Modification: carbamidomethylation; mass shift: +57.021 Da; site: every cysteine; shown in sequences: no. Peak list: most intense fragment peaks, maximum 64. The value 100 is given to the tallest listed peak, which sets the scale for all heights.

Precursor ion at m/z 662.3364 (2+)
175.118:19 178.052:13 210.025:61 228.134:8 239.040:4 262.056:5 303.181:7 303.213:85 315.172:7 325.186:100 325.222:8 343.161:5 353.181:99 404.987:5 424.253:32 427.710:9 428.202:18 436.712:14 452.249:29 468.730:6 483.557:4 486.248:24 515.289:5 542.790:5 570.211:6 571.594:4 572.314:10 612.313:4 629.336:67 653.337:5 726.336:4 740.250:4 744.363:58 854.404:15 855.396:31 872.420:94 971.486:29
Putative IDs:
  (-17.03)-QGALVQDGGPDKR | high
Modified residues: cyclisation to pyroglutamate on the N-terminus
Chemical formula: C55H90N18O20
Calculated mass: 1322.6579 Da
Explained intensity: 85%
Peak annotations: y1+ = 175.12, y2+ = 303.21, y4+ = 515.29, y5+ = 572.31, y6+ = 629.34, y6++ = 315.17, y7+ = 744.36, y8+ = 872.42, y8++ = 436.71, y9+ = 971.49, y9++ = 486.25, y10++ = 542.79, b4+ = 353.18, b5+ = 452.25, y6-NH3+ = 612.31, y8-H2O+ = 854.40, y8-NH3+ = 855.40, y8-H2O++ = 427.71, y8-NH3++ = 428.20, a4+ = 325.19, a5+ = 424.25, int VQ = 228.13, int VQD = 343.16

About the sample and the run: The study covers Leishmania tarentolae and Trypanosoma cruzi cruzi. Proteolysis was carried out with trypsin. Mass spectrometer: Q Exactive.